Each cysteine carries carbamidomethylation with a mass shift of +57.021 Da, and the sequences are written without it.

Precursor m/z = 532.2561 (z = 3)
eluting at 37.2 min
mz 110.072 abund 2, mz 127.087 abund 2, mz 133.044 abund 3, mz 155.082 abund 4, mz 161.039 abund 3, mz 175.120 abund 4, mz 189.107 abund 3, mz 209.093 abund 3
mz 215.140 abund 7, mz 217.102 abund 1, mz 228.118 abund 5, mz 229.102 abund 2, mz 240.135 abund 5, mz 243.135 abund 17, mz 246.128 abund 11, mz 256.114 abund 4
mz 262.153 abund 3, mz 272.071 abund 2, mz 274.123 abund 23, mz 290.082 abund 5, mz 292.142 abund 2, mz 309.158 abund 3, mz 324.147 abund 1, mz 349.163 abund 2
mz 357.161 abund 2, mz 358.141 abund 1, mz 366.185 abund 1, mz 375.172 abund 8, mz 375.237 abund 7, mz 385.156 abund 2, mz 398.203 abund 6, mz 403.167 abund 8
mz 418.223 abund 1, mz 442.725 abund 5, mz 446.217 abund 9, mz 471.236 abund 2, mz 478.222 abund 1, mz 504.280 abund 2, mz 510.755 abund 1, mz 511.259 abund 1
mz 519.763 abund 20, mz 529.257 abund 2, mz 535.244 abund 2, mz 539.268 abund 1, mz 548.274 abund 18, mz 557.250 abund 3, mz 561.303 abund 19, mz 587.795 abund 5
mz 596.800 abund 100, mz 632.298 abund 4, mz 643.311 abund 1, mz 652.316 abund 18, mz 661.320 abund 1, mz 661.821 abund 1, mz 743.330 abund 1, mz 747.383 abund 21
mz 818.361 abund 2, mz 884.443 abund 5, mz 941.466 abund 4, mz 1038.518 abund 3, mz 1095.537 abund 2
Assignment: CIEPGPGHWGELSR (prob. 0.99)
Mods: only the fixed ones; Share of listed intensity explained: 90%; Taxon: Homo sapiens; Neutral mass: 1593.746 Da
Matched peaks:
mz,ion
175.120,y1+
262.153,y2+
375.237,y3+
504.280,y4+
561.303,y5+
747.383,y6+
884.443,y7+
442.725,y7++
941.466,y8+
471.236,y8++
1038.518,y9+
519.763,y9++
1095.537,y10+
548.274,y10++
596.800,y11++
398.203,y11+++
661.320,y12++
274.123,b2+
403.167,b3+
510.755,y9-H2O++
539.268,y10-H2O++
587.795,y11-H2O++
652.316,y12-H2O++
256.114,b2-H2O+
385.156,b3-H2O+
133.044,a1+
246.128,a2+
375.172,a3+
127.087,PG-CO internal
155.082,PG internal
215.140,IE-CO internal
243.135,IE internal
292.142,PGH internal
309.158,PGPG internal
324.147,HW internal
349.163,GPGH internal
446.217,PGPGH internal
478.222,PGHW internal
535.244,PGHWG internal
632.298,PGPGHW internal
110.072,Imm-H
511.259,y9-H2O++ isotope
661.821,y12++ isotope

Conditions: The biological material was derived from Homo sapiens. Fragmentation was done with HCD.